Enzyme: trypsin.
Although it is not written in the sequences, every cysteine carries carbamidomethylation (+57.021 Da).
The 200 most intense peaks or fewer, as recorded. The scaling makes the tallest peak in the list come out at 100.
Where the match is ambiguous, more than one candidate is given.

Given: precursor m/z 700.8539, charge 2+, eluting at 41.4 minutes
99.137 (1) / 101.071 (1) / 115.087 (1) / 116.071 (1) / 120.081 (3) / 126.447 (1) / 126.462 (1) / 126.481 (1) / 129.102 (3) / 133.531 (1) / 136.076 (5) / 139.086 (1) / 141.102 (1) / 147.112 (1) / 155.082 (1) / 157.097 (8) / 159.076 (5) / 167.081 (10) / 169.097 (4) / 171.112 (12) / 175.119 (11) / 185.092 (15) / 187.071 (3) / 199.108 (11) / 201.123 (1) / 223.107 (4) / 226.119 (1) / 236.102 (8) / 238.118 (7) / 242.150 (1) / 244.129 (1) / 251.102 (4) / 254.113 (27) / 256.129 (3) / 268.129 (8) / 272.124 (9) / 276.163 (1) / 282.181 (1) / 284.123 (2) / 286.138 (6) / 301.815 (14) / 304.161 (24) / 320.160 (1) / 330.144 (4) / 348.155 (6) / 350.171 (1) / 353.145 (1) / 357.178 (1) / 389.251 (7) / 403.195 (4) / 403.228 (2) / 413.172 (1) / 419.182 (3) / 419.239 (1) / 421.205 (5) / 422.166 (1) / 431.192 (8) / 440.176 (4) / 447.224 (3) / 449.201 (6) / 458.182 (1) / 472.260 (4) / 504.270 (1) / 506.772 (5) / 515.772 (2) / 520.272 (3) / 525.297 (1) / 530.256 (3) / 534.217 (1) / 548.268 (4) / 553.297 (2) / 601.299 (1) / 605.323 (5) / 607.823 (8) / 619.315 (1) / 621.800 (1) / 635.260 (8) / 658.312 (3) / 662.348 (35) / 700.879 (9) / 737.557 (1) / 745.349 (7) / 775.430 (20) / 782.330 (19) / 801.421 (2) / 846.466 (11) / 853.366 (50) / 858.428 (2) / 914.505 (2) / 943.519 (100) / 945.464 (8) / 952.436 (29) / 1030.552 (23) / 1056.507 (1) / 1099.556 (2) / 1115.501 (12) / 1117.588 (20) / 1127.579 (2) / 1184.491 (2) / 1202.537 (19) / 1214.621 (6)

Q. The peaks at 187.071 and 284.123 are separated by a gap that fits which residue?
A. The observed gap, 97.052, agrees with the residue mass of proline (P), 97.053.

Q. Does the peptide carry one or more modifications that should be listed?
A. No, none.

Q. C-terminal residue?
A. It is arginine (R).

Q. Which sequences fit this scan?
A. DAPSSPALGTDITR
Conf.: secure, 99%
Next best: none

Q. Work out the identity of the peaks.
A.
943.519	y_9
662.348	y_6
254.113	int. PSS-H2O
1030.552	y_10
775.430	y_7
1117.588	y_11
185.092	int. PS
171.112	int. LG
846.466	y_8
175.119	y_1
167.081	int. PS-H2O
272.124	int. PSS
157.097	int. PS-CO
607.823	y_12++
389.251	y_3
1214.621	y_12
159.076	a_2
506.772	y_10-H2O++
605.323	y_5
472.260	y_9++
169.097	int. AP
440.176	b_5-H2O
187.071	b_2
256.129	a_3
284.123	b_3
515.772	y_10++
553.297	int. PSSPAL
1099.556	y_11-H2O
141.102	int. AP-CO
282.181	int. PAL
353.145	b_4-H2O
458.182	b_5
276.163	y_2
504.270	y_4
242.150	int. ALG

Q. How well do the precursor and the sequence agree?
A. Since the calculated m/z is 700.8544, the error works out to -0.8 ppm.